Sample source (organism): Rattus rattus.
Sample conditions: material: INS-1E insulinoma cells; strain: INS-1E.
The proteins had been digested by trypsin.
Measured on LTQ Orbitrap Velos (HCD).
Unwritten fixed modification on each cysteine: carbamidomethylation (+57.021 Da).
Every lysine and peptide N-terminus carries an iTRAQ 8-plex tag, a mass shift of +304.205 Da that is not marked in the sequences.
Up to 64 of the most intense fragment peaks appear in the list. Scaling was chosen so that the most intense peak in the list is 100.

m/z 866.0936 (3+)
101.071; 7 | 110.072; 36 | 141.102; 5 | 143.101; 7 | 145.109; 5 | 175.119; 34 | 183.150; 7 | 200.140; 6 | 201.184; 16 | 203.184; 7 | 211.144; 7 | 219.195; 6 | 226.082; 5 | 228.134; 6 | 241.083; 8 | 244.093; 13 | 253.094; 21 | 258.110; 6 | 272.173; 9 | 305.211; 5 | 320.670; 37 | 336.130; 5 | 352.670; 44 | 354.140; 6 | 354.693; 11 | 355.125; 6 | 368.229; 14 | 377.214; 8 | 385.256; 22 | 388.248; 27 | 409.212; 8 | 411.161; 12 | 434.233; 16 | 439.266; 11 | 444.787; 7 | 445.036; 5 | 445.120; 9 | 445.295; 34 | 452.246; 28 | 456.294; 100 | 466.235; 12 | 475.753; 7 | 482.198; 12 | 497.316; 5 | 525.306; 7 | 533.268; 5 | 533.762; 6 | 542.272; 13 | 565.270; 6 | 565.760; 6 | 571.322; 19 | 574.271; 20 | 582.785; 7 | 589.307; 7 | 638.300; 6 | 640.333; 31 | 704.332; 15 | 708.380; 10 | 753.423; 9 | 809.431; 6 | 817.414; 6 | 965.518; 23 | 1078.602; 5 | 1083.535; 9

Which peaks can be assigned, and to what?
y(1) +R = 175.12 | y(3) +PI = 385.26 | y(4) +A = 456.29 | y(5) +D = 571.32 | y(6) +H = 708.38 | y(6)(2+) = 354.69 | y(7) +T = 809.43 | y(9) +VG = 965.52 | y(10) +L = 1078.60 | b(1) +M[Oxidation] = 452.25 | b(2) +H = 589.31 | b(3) +D = 704.33 | b(3)(2+) = 352.67 | b(4) +L = 817.41 | b(4)(2+) = 409.21 | b(5)(2+) +N = 466.24 | b(7)(2+) +TD = 574.27 | b(8)(2+) +Q = 638.30 | y(3)-NH3 = 368.23 | y(4)-NH3 = 439.27 | b(2)-CH4SO = 525.31 | b(3)-CH4SO = 640.33 | b(4)-CH4SO = 753.42 | b(7)-CH4SO = 1083.54 | b(7)-H2O(2+) = 565.27 | b(7)-NH3(2+) = 565.76 | internal PI-CO = 183.15 | internal LN-CO = 200.14 | internal PI = 211.14 | internal LN = 228.13 | internal DQ = 244.09 | internal HD = 253.09 | internal QE = 258.11 | internal THD-H2O = 336.13 | internal THD = 354.14 | internal GTHD = 411.16 | immonium Q = 101.07 | immonium H = 110.07 | cleaved tag = 305.21

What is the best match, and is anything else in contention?
M[Oxidation]HDLNTDQENLVGTHDAPIR
Conf.: 99%
Lower-ranked matches: nothing close